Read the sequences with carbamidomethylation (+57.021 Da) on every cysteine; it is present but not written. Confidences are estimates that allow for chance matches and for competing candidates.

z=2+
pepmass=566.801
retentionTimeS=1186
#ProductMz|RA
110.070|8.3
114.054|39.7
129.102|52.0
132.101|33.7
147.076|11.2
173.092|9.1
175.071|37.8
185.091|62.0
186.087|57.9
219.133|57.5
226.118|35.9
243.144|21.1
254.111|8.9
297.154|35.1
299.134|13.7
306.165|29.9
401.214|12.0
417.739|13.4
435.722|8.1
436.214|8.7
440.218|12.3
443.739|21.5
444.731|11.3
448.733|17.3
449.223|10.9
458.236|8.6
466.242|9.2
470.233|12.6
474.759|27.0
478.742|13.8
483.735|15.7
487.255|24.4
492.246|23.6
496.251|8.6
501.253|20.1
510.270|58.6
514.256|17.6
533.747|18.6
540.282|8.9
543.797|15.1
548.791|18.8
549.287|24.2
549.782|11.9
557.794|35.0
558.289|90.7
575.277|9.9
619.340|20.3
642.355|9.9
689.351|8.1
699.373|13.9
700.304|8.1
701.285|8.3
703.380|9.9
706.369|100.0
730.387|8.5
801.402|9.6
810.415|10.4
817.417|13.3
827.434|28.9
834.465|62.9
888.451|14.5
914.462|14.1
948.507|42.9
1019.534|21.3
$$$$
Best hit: [Acetyl]-AANKSKGQSSL
Confidence in the match: 99%
Modified residues: acetylation on the N-terminus
Elemental formula: C46H81N15O18
Theoretical neutral mass: 1131.5884 Da
Matched intensity: 69%
Bond coverage: 10 of 10
Protein match: Ras-related protein Ral-B (RALB, P11234)
Protein positions: 2-12
Species: Homo sapiens
Peak annotations:
114.054,b1
132.101,y1
147.076,internal SS-CO
175.071,internal SS
185.091,b2
186.087,internal AN
219.133,y2
243.144,internal NK
299.134,b3
306.165,y3
401.214,internal ANKS
417.739,y8++
448.733,b9-H2O++
449.223,b9-NH3++
466.242,y9-NH3++
474.759,y9++
492.246,b10-H2O++
496.251,b5-H2O
501.253,b10++
510.270,y10++
514.256,b5
557.794,parent-H2O++
558.289,parent-NH3++
619.340,y6
642.355,b6
689.351,y7-NH3
699.373,b7
706.369,y7
810.415,b8-NH3
827.434,b8
834.465,y8
914.462,b9
948.507,y9
1019.534,y10

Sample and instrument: The biological source of the sample is Homo sapiens. For these spectra the fragmentation method was HCD.